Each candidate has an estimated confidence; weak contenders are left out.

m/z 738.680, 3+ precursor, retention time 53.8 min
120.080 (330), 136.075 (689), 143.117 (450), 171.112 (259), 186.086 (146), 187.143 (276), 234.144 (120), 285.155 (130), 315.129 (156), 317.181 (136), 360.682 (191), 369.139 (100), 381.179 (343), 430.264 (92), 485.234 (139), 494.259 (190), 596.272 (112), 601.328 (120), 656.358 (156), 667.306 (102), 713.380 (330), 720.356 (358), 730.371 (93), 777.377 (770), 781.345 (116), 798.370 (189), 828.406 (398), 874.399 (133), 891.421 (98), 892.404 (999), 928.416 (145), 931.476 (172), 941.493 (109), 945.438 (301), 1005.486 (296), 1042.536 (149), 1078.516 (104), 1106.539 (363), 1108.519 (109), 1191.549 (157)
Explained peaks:
m/z 234.144: y2
m/z 381.179: y3
m/z 494.259: y4
m/z 720.356: y6
m/z 360.682: y6^2
m/z 777.377: y7
m/z 892.404: y8
m/z 1005.486: y9
m/z 1106.539: y10
m/z 171.112: b2
m/z 485.234: b5
m/z 798.370: b9
m/z 945.438: b10
m/z 317.181: y3-64
m/z 430.264: y4-64
m/z 656.358: y6-64
m/z 713.380: y7-64
m/z 828.406: y8-64
m/z 874.399: y8-18
m/z 941.493: y9-64
m/z 1042.536: y10-64
m/z 667.306: b8-17
m/z 781.345: b9-17
m/z 928.416: b10-17
m/z 143.117: a2
m/z 186.086: internal AN
m/z 285.155: internal VAN
m/z 315.129: internal ANE
m/z 120.080: immonium F
m/z 136.075: immonium Y
Top hit: AVANEAGANFYTIN(deam)GPELM(ox)SK (weak); or AVANEAGANFYTIN(deam)GPEIM(ox)SK (weak)
I/L variants: identical fragment masses.

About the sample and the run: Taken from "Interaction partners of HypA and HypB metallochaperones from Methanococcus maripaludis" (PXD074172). The sample comes from Methanococcus maripaludis. Strep-tagged bait proteins purified on Strep-Tactin resin; bait-containing fractions combined and processed (some as gel bands); LC-MS/MS on Orbitrap Fusion Lumos. Sample conditions: material: Strep-Tactin affinity-purified protein complexes. The peptides result from digestion with trypsin. Source instrument: Orbitrap Fusion Lumos.